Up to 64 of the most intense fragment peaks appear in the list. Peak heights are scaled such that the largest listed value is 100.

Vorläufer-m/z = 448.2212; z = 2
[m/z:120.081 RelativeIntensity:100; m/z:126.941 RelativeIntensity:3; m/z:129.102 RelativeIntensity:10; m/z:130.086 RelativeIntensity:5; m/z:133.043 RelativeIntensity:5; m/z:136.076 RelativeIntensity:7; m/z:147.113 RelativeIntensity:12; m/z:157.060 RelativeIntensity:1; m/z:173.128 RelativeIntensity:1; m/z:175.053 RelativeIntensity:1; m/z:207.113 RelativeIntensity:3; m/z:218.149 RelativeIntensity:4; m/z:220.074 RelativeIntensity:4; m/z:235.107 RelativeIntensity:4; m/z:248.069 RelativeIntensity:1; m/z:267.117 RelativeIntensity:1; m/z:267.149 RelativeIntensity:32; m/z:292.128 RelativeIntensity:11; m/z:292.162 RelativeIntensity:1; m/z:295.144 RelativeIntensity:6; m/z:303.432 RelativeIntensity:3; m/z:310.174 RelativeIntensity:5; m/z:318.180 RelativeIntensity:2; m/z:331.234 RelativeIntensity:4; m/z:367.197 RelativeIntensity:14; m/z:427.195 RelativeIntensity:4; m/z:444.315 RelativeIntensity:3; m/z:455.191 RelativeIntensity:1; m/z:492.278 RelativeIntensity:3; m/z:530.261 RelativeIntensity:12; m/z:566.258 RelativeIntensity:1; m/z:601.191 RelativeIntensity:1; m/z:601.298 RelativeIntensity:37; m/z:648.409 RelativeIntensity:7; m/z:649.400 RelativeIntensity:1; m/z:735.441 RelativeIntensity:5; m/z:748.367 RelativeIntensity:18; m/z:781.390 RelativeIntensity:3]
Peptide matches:
  FFAYGYK	secure
Molecular formula: C47H58N8O10 | Precursor mass error: +0.3 ppm | Cleavages seen: 6 of 6 | Precursor neutral mass: 894.428 Da | Stretches of unproven order: none
Annotation:
147.113: y_1+
310.174: y_2+
367.197: y_3+
530.261: y_4+
601.298: y_5+
748.367: y_6+
295.144: b_2+
129.102: y_1-H2O+
130.086: y_1-NH3+
267.149: a_2+
207.113: int(AY-CO)
235.107: int(AY)
292.128: int(AYG)
455.191: int(AYGY)
120.081: immonium F
136.076: immonium Y

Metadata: The digest was prepared with trypsin. The method of fragmentation was HCD.